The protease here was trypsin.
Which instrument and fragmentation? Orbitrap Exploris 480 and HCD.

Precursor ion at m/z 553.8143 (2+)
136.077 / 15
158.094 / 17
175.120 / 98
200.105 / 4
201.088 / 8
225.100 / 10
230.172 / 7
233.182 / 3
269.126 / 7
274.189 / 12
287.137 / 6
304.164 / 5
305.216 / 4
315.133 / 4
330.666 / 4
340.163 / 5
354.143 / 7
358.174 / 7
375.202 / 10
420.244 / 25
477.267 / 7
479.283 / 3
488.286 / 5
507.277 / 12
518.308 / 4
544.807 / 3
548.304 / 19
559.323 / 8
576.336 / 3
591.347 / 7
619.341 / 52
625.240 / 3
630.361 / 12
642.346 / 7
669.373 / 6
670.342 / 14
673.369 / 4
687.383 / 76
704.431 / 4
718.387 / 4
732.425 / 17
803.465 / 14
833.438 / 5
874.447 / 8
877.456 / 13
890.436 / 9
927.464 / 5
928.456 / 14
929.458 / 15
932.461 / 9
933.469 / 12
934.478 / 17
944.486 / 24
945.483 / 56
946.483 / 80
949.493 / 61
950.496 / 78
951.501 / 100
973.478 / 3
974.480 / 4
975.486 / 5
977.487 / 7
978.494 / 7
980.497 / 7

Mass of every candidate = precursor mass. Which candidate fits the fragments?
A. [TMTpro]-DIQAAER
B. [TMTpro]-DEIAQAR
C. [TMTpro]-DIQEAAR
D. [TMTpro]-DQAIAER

Answer: D
Compare the matched b and y ions: 7 for A, 3 for B, 3 for C and 11 for D.

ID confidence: very high, 99%
Peak annotations: [(175.120, "y1"), (304.164, "y2"), (375.202, "y3"), (488.286, "y4"), (559.323, "y5"), (687.383, "y6"), (420.244, "b1"), (548.304, "b2"), (619.341, "b3"), (732.425, "b4"), (803.465, "b5"), (158.094, "y1-NH3"), (287.137, "y2-NH3"), (358.174, "y3-NH3"), (669.373, "y6-H2O"), (591.347, "a3"), (704.431, "a4"), (544.807, "precursor-H2O(2+)"), (305.216, "whole tag")]